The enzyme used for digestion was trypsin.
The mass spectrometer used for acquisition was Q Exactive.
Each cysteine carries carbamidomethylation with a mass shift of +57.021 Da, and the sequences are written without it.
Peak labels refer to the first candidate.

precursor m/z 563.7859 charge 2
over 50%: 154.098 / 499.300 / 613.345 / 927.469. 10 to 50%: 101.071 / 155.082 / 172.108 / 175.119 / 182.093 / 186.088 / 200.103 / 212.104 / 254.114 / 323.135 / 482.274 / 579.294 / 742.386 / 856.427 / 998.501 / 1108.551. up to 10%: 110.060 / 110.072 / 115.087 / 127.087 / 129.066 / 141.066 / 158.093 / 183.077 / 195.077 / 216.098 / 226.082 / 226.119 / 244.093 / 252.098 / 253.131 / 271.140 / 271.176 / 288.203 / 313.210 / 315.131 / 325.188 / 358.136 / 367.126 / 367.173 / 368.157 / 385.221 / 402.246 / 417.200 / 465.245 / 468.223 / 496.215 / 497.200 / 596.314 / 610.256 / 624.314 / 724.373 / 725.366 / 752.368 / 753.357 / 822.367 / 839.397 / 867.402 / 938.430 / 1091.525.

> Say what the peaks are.
m/z 101.071: a1
m/z 158.093: y1-NH3
m/z 172.108: a2
m/z 175.119: y1
m/z 182.093: b2-H2O
m/z 183.077: b2-NH3
m/z 186.088: internal-AN
m/z 200.103: b2
m/z 212.104: internal-NP
m/z 216.098: internal-NE-CO
m/z 226.082: internal-NE-H2O
m/z 244.093: internal-NE
m/z 253.131: b3-H2O
m/z 254.114: b3-NH3
m/z 271.140: b3
m/z 271.176: y2-NH3
m/z 288.203: y2
m/z 315.131: internal-ANE
m/z 325.188: internal-PNI
m/z 358.136: internal-NEN
m/z 367.173: b4-H2O
m/z 368.157: b4-NH3
m/z 385.221: y3-NH3
m/z 402.246: y3
m/z 482.274: y4-NH3
m/z 496.215: b5-H2O
m/z 497.200: b5-NH3
m/z 499.300: y4
m/z 596.314: y5-NH3
m/z 610.256: b6-H2O
m/z 613.345: y5
m/z 724.373: y6-H2O
m/z 742.386: y6
m/z 839.397: y7-NH3
m/z 856.427: y7
m/z 927.469: y8
m/z 998.501: y9

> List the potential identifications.
QAANENPNIR
Estimated confidence: confident, 99%

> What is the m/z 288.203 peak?
That's y2 at m/z 288.203, in other words the last 2 residues (IR), charge 1+.